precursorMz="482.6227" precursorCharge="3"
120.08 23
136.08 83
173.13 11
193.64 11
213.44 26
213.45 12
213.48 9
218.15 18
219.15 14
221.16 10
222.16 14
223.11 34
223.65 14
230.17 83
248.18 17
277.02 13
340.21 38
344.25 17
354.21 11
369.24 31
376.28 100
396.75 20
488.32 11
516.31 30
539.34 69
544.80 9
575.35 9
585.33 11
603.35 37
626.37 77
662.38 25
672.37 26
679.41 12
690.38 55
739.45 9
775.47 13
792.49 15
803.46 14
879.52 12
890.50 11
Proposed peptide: [+229.1629]-RFSSLSYK[+229.1629]
Conf.: firm, 99%
Monoisotopic mass: 1444.8444 Da
Precursor mass error: +1.3 ppm
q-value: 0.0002
Precursor neutral mass: 1444.846 Da
Marked peaks: 376.28: y1, 539.34: y2, 626.37: y3, 739.45: y4, 193.64: b1^2, 354.21: b4^2, 516.31: b2-NH3, 603.35: b3-NH3, 690.38: b4-NH3, 803.46: b5-NH3, 890.50: b6-NH3, 120.08: F immonium, 136.08: Y immonium, 230.17: cleaved tag

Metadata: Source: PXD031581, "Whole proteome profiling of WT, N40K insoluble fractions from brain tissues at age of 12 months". Sample species: Mus musculus. Sample details: run type: fraction series; material: hippocampus; time: 12 months of age; extract: RIPA-insoluble fraction (8 M urea, 2% SDS); tmt mix: wild type and N40K transgenic; fraction: 28. The protease here was trypsin. MS instrument: Q Exactive HF | fragmentation: HCD.